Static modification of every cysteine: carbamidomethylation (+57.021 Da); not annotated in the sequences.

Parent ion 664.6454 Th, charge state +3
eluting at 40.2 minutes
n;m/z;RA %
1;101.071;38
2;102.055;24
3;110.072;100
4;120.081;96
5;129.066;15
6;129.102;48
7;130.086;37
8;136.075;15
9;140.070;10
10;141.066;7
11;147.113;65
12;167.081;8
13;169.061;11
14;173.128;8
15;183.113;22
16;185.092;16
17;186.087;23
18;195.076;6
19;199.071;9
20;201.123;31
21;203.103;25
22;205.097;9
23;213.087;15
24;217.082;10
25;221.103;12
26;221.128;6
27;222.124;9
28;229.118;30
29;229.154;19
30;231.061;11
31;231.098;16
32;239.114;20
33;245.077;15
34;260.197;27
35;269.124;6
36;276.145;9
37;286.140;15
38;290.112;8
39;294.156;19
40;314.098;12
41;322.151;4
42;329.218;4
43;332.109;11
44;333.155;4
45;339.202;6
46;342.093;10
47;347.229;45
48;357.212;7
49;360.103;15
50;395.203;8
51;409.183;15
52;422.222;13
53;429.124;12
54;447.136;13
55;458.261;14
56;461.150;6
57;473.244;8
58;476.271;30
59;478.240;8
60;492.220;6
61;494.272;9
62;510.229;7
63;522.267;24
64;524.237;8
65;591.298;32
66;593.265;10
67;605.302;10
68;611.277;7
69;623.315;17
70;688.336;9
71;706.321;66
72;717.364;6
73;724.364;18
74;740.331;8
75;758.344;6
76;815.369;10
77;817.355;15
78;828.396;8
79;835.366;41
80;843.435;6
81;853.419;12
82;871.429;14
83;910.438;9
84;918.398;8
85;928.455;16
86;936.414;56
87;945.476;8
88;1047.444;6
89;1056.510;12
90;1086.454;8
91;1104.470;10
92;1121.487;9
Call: LDGVHTTFGQTEDDESLK 99%
Elemental formula: C84H130N22O34
Share of listed intensity explained: 80%
Bond coverage: 15 of 17
Taxon: Synechococcus elongatus
Measured neutral mass: 1990.914 Da
Termini: one end was not made by the enzyme
Order taken from the database: L1-D2, V4-H5
Peaks accounted for: 101.07 is imm(Q); 102.06 is imm(E); 110.07 is imm(H); 120.08 is imm(F); 129.10 is y1-H2O; 130.09 is y1-NH3; 147.11 is y1; 185.09 is int(TT-H2O); 186.09 is int(GQ); 199.07 is int(ES-H2O); 201.12 is a2; 203.10 is int(TT); 205.10 is int(FG); 213.09 is int(TE-H2O); 217.08 is int(ES); 221.10 is int(HT-H2O); 229.12 is b2; 231.06 is int(DD); 231.10 is int(TE); 239.11 is int(HT); 245.08 is int(ED); 260.20 is y2; 286.14 is b3; 294.16 is int(GVH); 314.10 is int(DES-H2O); 329.22 is y3-H2O; 332.11 is int(DES); 333.16 is int(FGQ); 342.09 is int(EDD-H2O); 347.23 is y3; 360.10 is int(EDD); 395.20 is int(GVHT); 409.18 is y7-H2O(2+); 447.14 is int(DDES); 458.26 is y4-H2O; 461.15 is int(TEDD); 476.27 is y4; 494.27 is a5; 522.27 is b5; 591.30 is y5; 605.30 is b6-H2O; 623.32 is b6; 706.32 is y6; 724.36 is b7; 817.36 is y7-H2O; 835.37 is y7; 843.44 is a8; 853.42 is b8-H2O; 871.43 is b8; 910.44 is b9-H2O; 918.40 is y8-H2O; 928.46 is b9; 936.41 is y8; 1047.44 is y9-NH3; 1056.51 is b10; 1104.47 is y10-NH3; 1121.49 is y10

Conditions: The sample is from Synechococcus elongatus PCC 7942 = FACHB-805. Conditions of this sample: strain: PCC 7942; material: isolated thylakoid membranes; genotype: wild type; medium: BG11; treatment: growth light (40 µmol photons m-2 s-1); time: 14 days. Protein cleavage by trypsin. Instrument used: Q Exactive.